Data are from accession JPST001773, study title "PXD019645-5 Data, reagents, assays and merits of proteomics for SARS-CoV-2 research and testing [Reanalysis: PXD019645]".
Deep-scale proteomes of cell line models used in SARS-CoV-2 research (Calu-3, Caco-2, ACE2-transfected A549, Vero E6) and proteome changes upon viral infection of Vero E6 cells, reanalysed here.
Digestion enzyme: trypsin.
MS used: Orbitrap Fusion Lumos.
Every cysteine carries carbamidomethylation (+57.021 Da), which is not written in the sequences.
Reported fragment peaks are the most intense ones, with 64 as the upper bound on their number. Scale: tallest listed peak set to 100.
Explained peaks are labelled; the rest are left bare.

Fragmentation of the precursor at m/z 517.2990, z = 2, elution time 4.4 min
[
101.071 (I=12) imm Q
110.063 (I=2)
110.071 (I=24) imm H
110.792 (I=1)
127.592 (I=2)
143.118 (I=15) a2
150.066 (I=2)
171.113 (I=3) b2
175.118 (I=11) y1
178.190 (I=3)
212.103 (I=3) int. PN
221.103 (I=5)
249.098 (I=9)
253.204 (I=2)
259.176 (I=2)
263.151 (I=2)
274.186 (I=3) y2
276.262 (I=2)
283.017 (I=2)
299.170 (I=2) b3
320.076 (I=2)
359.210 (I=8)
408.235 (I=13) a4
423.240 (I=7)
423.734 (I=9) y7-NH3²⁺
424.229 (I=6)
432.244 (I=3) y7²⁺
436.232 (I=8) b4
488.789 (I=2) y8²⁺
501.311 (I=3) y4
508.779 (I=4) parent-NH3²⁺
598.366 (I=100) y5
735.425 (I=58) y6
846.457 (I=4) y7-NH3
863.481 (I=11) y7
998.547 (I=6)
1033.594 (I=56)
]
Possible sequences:
1) GLQHPNIVR: 0.99
Chemical formula: C45H76N16O12
Bonds covered: 7 of 8
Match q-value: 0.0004
Neutral mass: 1032.583 Da
Stretches of unproven order: N6-I7